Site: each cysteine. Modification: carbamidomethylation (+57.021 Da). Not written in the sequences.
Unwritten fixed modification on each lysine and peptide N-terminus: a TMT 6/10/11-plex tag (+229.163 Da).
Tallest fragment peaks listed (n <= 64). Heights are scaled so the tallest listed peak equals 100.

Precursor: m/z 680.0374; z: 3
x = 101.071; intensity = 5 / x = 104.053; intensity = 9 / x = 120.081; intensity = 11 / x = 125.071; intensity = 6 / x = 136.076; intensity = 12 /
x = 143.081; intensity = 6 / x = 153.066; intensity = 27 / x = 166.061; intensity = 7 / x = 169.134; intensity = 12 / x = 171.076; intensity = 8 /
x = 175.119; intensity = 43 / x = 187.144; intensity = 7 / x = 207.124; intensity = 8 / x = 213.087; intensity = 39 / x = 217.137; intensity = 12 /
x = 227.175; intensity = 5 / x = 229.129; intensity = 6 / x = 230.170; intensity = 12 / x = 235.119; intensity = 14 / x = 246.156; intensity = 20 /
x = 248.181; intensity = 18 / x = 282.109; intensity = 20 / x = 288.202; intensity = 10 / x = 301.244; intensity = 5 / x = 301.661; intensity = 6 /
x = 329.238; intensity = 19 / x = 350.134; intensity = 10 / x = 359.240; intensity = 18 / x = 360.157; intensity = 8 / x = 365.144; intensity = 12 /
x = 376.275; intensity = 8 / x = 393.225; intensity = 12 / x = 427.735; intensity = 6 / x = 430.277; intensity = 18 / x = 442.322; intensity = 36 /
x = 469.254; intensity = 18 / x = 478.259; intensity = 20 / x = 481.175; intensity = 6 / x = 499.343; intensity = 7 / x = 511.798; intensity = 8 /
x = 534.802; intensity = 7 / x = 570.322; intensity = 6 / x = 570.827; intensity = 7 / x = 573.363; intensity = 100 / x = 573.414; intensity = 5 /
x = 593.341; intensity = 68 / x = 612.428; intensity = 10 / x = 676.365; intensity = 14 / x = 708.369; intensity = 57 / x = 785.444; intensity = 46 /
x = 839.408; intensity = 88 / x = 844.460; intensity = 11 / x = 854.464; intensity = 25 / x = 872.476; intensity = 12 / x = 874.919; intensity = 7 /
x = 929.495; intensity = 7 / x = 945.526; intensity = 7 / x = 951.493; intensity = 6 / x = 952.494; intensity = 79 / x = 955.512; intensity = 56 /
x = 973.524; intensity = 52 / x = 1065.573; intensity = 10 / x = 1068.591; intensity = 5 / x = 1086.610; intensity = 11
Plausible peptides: {"VIMPDSTILMDYALAR": "99%"}
Elemental formula: C88[13C]4H153N20[15N]O26S2
Calculated mass: 2037.0842 Da
Precursor error: +3.0 ppm
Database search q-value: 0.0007
Protein match: Adenylosuccinate lyase (DQK91_03255, A0A6P1ZMV8)
Species: Oceanidesulfovibrio marinus
Fragment assignments:
x = 101.071; intensity = 5; ann = ? / x = 104.053; intensity = 9; ann = imm M / x = 120.081; intensity = 11; ann = ? / x = 125.071; intensity = 6; ann = ? / x = 136.076; intensity = 12; ann = imm Y /
x = 143.081; intensity = 6; ann = ? / x = 153.066; intensity = 27; ann = ? / x = 166.061; intensity = 7; ann = ? / x = 169.134; intensity = 12; ann = ? / x = 171.076; intensity = 8; ann = ? /
x = 175.119; intensity = 43; ann = y1 / x = 187.144; intensity = 7; ann = ? / x = 207.124; intensity = 8; ann = ? / x = 213.087; intensity = 39; ann = int PD / x = 217.137; intensity = 12; ann = ? /
x = 227.175; intensity = 5; ann = int IL / x = 229.129; intensity = 6; ann = y2-NH3 / x = 230.170; intensity = 12; ann = tag ion / x = 235.119; intensity = 14; ann = ? / x = 246.156; intensity = 20; ann = y2 /
x = 248.181; intensity = 18; ann = ? / x = 282.109; intensity = 20; ann = ? / x = 288.202; intensity = 10; ann = ? / x = 301.244; intensity = 5; ann = a1 / x = 301.661; intensity = 6; ann = ? /
x = 329.238; intensity = 19; ann = b1 / x = 350.134; intensity = 10; ann = int DYA / x = 359.240; intensity = 18; ann = y3 / x = 360.157; intensity = 8; ann = int LMD / x = 365.144; intensity = 12; ann = ? /
x = 376.275; intensity = 8; ann = ? / x = 393.225; intensity = 12; ann = ? / x = 427.735; intensity = 6; ann = ? / x = 430.277; intensity = 18; ann = y4 / x = 442.322; intensity = 36; ann = b2 /
x = 469.254; intensity = 18; ann = ? / x = 478.259; intensity = 20; ann = ? / x = 481.175; intensity = 6; ann = int MDYA / x = 499.343; intensity = 7; ann = ? / x = 511.798; intensity = 8; ann = ? /
x = 534.802; intensity = 7; ann = ? / x = 570.322; intensity = 6; ann = ? / x = 570.827; intensity = 7; ann = ? / x = 573.363; intensity = 100; ann = b3 / x = 573.414; intensity = 5; ann = ? /
x = 593.341; intensity = 68; ann = y5 / x = 612.428; intensity = 10; ann = ? / x = 676.365; intensity = 14; ann = ? / x = 708.369; intensity = 57; ann = y6 / x = 785.444; intensity = 46; ann = b5 /
x = 839.408; intensity = 88; ann = y7 / x = 844.460; intensity = 11; ann = ? / x = 854.464; intensity = 25; ann = b6-H2O / x = 872.476; intensity = 12; ann = b6 / x = 874.919; intensity = 7; ann = ? /
x = 929.495; intensity = 7; ann = ? / x = 945.526; intensity = 7; ann = a7 / x = 951.493; intensity = 6; ann = ? / x = 952.494; intensity = 79; ann = y8 / x = 955.512; intensity = 56; ann = b7-H2O /
x = 973.524; intensity = 52; ann = b7 / x = 1065.573; intensity = 10; ann = y9 / x = 1068.591; intensity = 5; ann = b8-H2O / x = 1086.610; intensity = 11; ann = b8

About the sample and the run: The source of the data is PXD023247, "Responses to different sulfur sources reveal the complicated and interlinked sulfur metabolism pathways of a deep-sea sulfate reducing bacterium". Source species: Oceanidesulfovibrio marinus. Experimental condition: run type: fraction series; strain: CS1; material: cells. Protein digestion was performed with trypsin. The spectra come from Q Exactive Plus, and fragmentation was by HCD.